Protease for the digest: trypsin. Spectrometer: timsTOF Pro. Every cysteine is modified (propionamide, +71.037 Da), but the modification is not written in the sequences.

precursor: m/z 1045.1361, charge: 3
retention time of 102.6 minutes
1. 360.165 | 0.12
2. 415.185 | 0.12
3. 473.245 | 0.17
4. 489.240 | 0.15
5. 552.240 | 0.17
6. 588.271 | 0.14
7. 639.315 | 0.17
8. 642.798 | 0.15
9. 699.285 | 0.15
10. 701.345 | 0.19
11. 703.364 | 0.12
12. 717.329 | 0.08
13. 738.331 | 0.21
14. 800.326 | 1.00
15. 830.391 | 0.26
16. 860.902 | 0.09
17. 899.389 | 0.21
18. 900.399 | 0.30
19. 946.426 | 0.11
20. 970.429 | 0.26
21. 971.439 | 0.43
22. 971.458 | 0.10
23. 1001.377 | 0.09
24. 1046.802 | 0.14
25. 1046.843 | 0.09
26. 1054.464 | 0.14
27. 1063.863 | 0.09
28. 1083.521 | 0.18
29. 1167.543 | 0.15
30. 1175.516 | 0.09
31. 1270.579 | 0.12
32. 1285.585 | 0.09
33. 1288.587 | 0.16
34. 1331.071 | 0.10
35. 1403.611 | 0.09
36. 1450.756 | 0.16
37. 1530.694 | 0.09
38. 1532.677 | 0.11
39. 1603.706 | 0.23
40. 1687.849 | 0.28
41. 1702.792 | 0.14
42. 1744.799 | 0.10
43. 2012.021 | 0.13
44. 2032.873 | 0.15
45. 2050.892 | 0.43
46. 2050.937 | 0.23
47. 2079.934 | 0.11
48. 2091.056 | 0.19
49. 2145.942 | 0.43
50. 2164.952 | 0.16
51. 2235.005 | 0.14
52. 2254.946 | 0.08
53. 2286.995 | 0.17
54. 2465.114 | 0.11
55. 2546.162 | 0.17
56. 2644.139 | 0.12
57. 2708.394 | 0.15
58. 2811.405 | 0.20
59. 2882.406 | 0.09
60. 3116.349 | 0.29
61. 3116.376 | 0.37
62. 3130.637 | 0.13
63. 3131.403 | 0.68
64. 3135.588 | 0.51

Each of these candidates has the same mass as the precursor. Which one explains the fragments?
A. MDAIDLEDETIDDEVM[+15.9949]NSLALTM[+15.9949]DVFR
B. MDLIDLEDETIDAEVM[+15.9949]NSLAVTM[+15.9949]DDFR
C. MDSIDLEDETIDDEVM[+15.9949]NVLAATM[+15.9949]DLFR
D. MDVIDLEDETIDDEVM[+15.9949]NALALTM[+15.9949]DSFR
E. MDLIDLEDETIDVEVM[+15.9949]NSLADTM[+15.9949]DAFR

Answer: B
Totals of matched b and y ions: 0 for A, 22 for B, 0 for C, 1 for D and 10 for E.

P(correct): 99%
Peak annotations:
360.165 b3+
415.185 int. DAEV
473.245 b4+
552.240 y4+
588.271 b5+
642.798 y11++
699.285 y5+
701.345 b6+
800.326 y6+
830.391 b7+
899.389 y7+
970.429 y8+
971.439 y17-NH3++
1083.521 y9+
1175.516 b10+
1270.579 b11-H2O+
1288.587 b11+
1331.071 y23++
1403.611 b12+
1530.694 y13+
1603.706 b14+
1702.792 b15+
2032.873 b18-H2O+
2050.892 b18+
2145.942 b19-H2O+
2235.005 b20+
2286.995 y20-NH3+
2546.162 y22+
2644.139 y23-NH3+